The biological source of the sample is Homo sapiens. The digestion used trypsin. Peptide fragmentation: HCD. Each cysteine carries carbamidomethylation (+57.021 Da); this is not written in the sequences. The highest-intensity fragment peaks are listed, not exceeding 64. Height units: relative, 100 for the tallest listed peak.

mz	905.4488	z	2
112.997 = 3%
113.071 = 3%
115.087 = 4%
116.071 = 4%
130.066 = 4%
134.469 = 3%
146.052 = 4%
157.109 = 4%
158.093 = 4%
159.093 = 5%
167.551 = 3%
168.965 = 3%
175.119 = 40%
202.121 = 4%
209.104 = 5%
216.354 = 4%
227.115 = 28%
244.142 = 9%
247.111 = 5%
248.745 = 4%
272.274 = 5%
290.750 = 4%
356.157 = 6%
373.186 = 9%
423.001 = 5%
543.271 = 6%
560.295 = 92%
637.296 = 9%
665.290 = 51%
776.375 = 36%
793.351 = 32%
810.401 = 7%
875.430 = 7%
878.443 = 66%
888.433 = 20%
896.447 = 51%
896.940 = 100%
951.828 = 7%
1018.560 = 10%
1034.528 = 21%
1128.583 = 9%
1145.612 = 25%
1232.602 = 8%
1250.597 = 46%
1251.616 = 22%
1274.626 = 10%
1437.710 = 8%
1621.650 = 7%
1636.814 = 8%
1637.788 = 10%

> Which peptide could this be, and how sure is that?
SREYEQLKSEWAQR
Est. probability: 99%

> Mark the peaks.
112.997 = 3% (?)
113.071 = 3% (?)
115.087 = 4% (?)
116.071 = 4% (?)
130.066 = 4% (?)
134.469 = 3% (?)
146.052 = 4% (?)
157.109 = 4% (y1-H2O)
158.093 = 4% (y1-NH3)
159.093 = 5% (Imm-W)
167.551 = 3% (?)
168.965 = 3% (?)
175.119 = 40% (y1)
202.121 = 4% (?)
209.104 = 5% (?)
216.354 = 4% (?)
227.115 = 28% (b2-NH3)
244.142 = 9% (b2)
247.111 = 5% (?)
248.745 = 4% (?)
272.274 = 5% (?)
290.750 = 4% (?)
356.157 = 6% (b3-NH3)
373.186 = 9% (b3)
423.001 = 5% (?)
543.271 = 6% (y4-NH3)
560.295 = 92% (y4)
637.296 = 9% (a5)
665.290 = 51% (b5)
776.375 = 36% (y6)
793.351 = 32% (b6)
810.401 = 7% (?)
875.430 = 7% (?)
878.443 = 66% (?)
888.433 = 20% (b7-H2O)
896.447 = 51% (precursor-H2O++)
896.940 = 100% (precursor-NH3++)
951.828 = 7% (?)
1018.560 = 10% (?)
1034.528 = 21% (b8)
1128.583 = 9% (y9-NH3)
1145.612 = 25% (y9)
1232.602 = 8% (b10-H2O)
1250.597 = 46% (b10)
1251.616 = 22% (?)
1274.626 = 10% (y10)
1437.710 = 8% (y11)
1621.650 = 7% (?)
1636.814 = 8% (?)
1637.788 = 10% (?)

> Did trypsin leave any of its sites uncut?
2 missed: after R2 and K8.